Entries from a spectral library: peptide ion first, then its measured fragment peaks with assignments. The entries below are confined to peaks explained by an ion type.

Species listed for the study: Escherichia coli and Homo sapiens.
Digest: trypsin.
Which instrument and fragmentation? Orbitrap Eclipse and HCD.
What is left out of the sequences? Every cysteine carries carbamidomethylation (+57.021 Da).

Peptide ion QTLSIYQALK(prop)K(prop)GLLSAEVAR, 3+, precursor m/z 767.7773
136.075=25[imm(Y)] 175.118=25[y1+] 212.103=6[b2-H2O+]
230.113=10[b2+] 246.156=17[y2+] 270.108=9[internal-SAE-H2O]
288.119=6[internal-SAE] 325.187=8[b3-H2O+] 345.224=10[y3+]
355.233=10[internal-K(prop)GL] 369.249=10[internal-ALK(prop)] 426.270=9[internal-K(prop)K(prop)G]
430.230=7[b4+] 474.268=9[y4+] 525.304=7[b5-H2O+]
545.304=20[y5+] 632.336=64[y6+] 642.390=8[y11++]
745.420=41[y7+] 858.502=20[y8+] 905.470=9[b8+]
915.524=100[y9+] 1000.546=8[b9-H2O+] 1099.645=55[y10+]
1184.665=7[b10-H2O+] 1202.686=8[b10+] 1283.767=14[y11+]
Probability: 0.90

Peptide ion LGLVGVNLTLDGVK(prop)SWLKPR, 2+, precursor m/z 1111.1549
171.113=8[b2+] 175.119=21[y1+] 187.144=15[internal-LT-CO]
197.128=9[internal-LT-H2O] 214.119=9[internal-VN] 215.139=14[internal-LT]
228.134=13[internal-NL] 255.145=7[y2-NH3+] 270.181=12[internal-GLV]
271.141=7[internal-GVN] 272.172=61[y2+] 284.197=49[b3+]
327.203=25[internal-VNL] 341.218=18[internal-GVK(prop)] 355.271=9[a4+]
370.208=6[internal-VGVN] 383.265=10[b4+] 384.223=8[internal-GVNL]
400.267=24[y3+] 412.292=17[a5+] 440.288=26[b5+]
511.361=16[a6+] 513.352=17[y4+] 539.357=10[b6+]
699.431=13[y5+] 766.480=8[b8+] 786.463=22[y6+]
920.024=12[y16++] 970.581=28[y7+] 1126.673=100[y9+]
1241.700=50[y10+] 1354.786=46[y11+] 1455.833=80[y12+]
1568.914=33[y13+] 1665.941=12[y14-NH3+] 1682.959=61[y14+]
1839.047=30[y16+]
Probability: 0.90

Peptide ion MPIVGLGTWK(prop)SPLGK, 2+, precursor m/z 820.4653
104.053=10[imm(M)] 129.102=10[y1-H2O+] 147.113=5[y1+]
159.092=3[imm(W)] 186.124=4[y2-H2O+] 201.106=18[a2+]
204.134=25[y2+] 229.101=24[b2+] 268.166=5[internal-PLG]
270.182=7[internal-IVG] 310.213=30[internal-PIV] 317.219=5[y3+]
324.174=9[b3-H2O+] 342.185=100[b3+] 367.234=12[internal-PIVG]
396.261=5[y4-H2O+] 413.259=15[a4+] 414.271=56[y4+]
441.254=19[b4+] 480.319=10[internal-PIVGL] 483.294=6[y5-H2O+]
498.275=9[b5+] 501.304=38[y5+] 583.365=6[a6+]
611.359=7[b6+] 685.425=12[y6+] 871.503=9[y7+]
972.549=10[y8+] 1029.573=33[y9+] 1142.657=9[y10+]
1199.678=38[y11+] 1226.656=6[b11+] 1298.747=16[y12+]
1411.819=5[y13+]
Probability: 0.90